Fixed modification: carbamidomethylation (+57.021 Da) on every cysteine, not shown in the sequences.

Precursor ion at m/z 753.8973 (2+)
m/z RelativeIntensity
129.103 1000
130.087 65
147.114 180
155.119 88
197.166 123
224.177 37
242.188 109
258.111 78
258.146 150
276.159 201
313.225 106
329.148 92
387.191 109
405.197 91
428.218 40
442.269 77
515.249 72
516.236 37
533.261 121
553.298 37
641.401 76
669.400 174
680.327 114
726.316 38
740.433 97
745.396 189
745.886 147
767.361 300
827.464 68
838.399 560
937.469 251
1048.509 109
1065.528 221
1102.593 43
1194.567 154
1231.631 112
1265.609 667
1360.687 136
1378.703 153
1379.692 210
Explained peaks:
mz,ion
147.11,y1
276.16,y2
405.20,y3
533.26,y4
680.33,y5
767.36,y6
838.40,y7
937.47,y8
1065.53,y9
1194.57,y10
1265.61,y11
1378.70,y12
242.19,b2
313.23,b3
442.27,b4
669.40,b6
740.43,b7
827.46,b8
1102.59,b10
1231.63,b11
1360.69,b12
129.10,y1-H2O
130.09,y1-NH3
258.15,y2-H2O
387.19,y3-H2O
515.25,y4-H2O
516.24,y4-NH3
1048.51,y9-NH3
224.18,b2-H2O
553.30,b5-NH3
641.40,a6
745.40,parent-NH3++
258.11,internal EQ
329.15,internal AEQ
428.22,internal AEQV
Interpretation: KIAEQVASFQEEK
Confidence in the match: 99%
Modified residues: none | Monoisotopic mass: 1505.7726 Da | Cleavages seen: 12 of 12 | Source protein: Catenin alpha-1 (CTNNA1, P35221) | Location: 683-695 | Protein's organism: Homo sapiens | Observed mass: 1505.780 Da | Order taken from the database: none

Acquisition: Sample origin: Homo sapiens. Acquired with HCD fragmentation.